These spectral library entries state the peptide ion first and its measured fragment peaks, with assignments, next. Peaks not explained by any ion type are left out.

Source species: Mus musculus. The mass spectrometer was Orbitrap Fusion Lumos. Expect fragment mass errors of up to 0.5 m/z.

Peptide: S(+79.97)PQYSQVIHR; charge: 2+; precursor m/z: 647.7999
> MZ:136.00 y:9 ion:immonium Y
> MZ:175.12 y:60 ion:y1
> MZ:294.11 y:11 ion:y2-18
> MZ:295.09 y:100 ion:b3-98
> MZ:312.06 y:11 ion:y2
> MZ:425.14 y:17 ion:y3
> MZ:458.08 y:10 ion:b4-98
> MZ:524.24 y:10 ion:y4
> MZ:598.85 y:44 ion:precursor-98(2+)
> MZ:652.27 y:12 ion:y5
> MZ:739.39 y:37 ion:y6
> MZ:740.34 y:18 ion:y6 iso1
> MZ:902.31 y:97 ion:y7
> MZ:903.39 y:56 ion:y7 iso1
> MZ:1030.39 y:10 ion:y8
Reliability: secure, 99%

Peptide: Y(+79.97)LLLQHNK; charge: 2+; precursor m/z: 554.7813
> MZ:129.12 y:34 ion:y1-18
> MZ:147.14 y:41 ion:y1
> MZ:216.16 y:27 ion:a1
> MZ:243.11 y:21 ion:y2-18
> MZ:339.16 y:17 ion:b2-18
> MZ:357.13 y:14 ion:b2
> MZ:380.15 y:12 ion:y3-18
> MZ:398.10 y:13 ion:y3
> MZ:526.23 y:100 ion:y4
> MZ:527.23 y:24 ion:y4 iso1
> MZ:639.27 y:46 ion:y5
> MZ:752.45 y:47 ion:y6
> MZ:753.37 y:15 ion:y6 iso1
> MZ:865.45 y:13 ion:y7
Reliability: secure, 99%